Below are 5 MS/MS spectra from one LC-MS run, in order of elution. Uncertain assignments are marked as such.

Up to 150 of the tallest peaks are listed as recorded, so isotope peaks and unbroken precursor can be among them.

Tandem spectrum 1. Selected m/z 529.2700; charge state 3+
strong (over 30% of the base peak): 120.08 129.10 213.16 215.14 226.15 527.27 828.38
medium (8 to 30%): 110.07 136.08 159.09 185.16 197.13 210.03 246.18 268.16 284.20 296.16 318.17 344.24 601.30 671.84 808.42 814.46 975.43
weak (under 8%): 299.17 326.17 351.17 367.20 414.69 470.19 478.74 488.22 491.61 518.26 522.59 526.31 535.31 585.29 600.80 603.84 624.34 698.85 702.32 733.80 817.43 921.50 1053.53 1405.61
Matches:
#1 ELAAFPKPWC[+57.0215]THK with an M+1 precursor (0.90)
Organism: Caenorhabditis elegans
Fragment matches: 129.10 y(1)-H2O, 828.38 y(6), 120.08 imm(F), 215.14 a(2), 527.27 y(8)^2, 110.07 imm(H), 296.16 b(3)-H2O, 601.30 b(10)^2+i, 671.84 y(11)^2, 159.09 imm(W), 367.20 b(4)-H2O, 600.80 b(10)^2, 414.69 y(6)^2, 1053.53 y(8), 478.74 y(7)^2, 518.26 y(8)-H2O^2

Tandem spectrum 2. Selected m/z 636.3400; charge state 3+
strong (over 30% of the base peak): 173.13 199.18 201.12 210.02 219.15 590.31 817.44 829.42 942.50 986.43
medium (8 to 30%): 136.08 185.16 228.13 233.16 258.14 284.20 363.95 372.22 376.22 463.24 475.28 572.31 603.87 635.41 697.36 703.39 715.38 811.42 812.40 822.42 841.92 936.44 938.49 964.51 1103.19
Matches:
#1 SIYHTLNLFNIDVTQK with an M+1 precursor (0.99)
Organism: Caenorhabditis elegans
Fragment matches: 817.44 y(7), 590.31 y(5), 201.12 b(2), 829.42 b(7), 173.13 a(2), 942.50 b(8), 228.13 internal-LN, 572.31 y(5)-H2O, 703.39 y(6), 964.51 y(8), 136.08 imm(Y), 376.22 y(3), 475.28 y(4), 812.40 b(7)-NH3, 258.14 y(2)-NH3, 715.38 b(6), 697.36 b(6)-H2O, 463.24 b(8)-NH3^2

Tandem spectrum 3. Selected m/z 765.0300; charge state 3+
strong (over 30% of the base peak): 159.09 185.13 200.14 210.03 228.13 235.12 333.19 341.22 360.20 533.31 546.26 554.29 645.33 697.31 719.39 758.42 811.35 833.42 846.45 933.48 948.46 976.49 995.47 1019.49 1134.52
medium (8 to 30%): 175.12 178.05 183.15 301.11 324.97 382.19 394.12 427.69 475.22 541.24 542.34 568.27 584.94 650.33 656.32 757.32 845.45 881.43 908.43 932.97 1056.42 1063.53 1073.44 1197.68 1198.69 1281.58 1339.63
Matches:
#1 ALYYWNNEYVMSLVADNAR with an M+1 precursor (0.75)
#2 ALYYWNN[+0.9840]EYVMSLVADNAR (0.10)
#3 ALYYWN[+0.9840]NEYVMSLVADNAR (0.10)
The 1 Da shift has two readings: isotope or deamidation.
Organism: Caenorhabditis elegans
Fragment matches (first sequence): 546.26 y(5), 159.09 imm(W), 645.33 y(6), 185.13 b(2), 976.49 y(9), 360.20 y(3), 758.42 y(7), 846.45 y(8)+i, 845.45 y(8), 175.12 y(1), 475.22 y(4), 301.11 internal-ADN

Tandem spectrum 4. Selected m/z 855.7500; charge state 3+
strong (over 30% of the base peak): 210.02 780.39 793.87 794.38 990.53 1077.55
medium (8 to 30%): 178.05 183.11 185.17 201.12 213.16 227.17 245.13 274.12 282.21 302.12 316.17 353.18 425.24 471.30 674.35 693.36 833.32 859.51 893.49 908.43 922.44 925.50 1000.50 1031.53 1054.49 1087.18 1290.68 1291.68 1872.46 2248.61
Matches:
#1 IMAYFTSTTAWDVSPISTMNSLK with an M+1 precursor (0.90)
Organism: Caenorhabditis elegans
Fragment matches: 990.53 y(9), 1077.55 y(10), 780.39 y(7), 1291.68 y(12), 245.13 b(2), 316.17 b(3), 893.49 y(8), 693.36 y(6)

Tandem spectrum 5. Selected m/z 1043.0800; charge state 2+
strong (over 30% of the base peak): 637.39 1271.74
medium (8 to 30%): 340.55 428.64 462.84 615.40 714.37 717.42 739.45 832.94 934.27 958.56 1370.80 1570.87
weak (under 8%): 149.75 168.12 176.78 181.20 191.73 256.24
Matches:
#1 VDDLASLVAELQLQLSTLR with an M+1 precursor (0.60)
#2 anything else (0.40)
Fragment matches: 1271.74 y(11), 1370.80 y(12), 714.37 b(7), 958.56 y(8), 717.42 y(6)

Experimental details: The origin of the sample is Caenorhabditis elegans. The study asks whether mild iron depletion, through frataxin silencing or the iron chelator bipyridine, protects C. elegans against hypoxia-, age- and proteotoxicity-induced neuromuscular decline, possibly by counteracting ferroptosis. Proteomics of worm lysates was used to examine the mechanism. About 4000 worms per sample lysed with a TissueLyser II, in-solution tryptic digestion, micro-SPE clean-up, LC-MS/MS on a Q Exactive. Conditions of this sample: material: whole worms; extract: tryptic digest of worm lysate. Proteins were proteolysed with trypsin. Instrument: Q Exactive.